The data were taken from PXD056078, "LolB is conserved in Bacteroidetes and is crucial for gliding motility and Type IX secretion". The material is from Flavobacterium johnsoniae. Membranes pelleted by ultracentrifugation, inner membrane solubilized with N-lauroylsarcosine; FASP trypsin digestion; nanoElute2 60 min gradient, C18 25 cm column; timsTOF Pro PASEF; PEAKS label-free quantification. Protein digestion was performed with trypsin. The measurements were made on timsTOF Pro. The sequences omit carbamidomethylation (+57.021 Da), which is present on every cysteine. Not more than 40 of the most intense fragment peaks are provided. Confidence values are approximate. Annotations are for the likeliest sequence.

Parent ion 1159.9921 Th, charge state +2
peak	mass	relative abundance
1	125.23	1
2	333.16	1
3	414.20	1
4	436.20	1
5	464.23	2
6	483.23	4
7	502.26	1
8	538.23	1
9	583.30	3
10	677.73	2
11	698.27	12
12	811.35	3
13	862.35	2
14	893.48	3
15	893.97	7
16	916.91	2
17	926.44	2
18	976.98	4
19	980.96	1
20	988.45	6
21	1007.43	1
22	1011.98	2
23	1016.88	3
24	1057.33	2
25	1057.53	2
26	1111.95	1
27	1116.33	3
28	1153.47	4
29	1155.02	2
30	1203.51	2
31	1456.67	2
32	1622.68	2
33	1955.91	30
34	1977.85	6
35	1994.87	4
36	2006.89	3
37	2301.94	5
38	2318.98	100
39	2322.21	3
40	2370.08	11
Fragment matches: 464.23: y4 | 1203.51: y10 | 811.35: y14²⁺ | 698.27: b6 | 2318.98: p
Peptide call: TNYGFDPGTYNSYNNFAMSR
Confidence: low
Other candidates: n/a
Observed mass: 2317.970 Da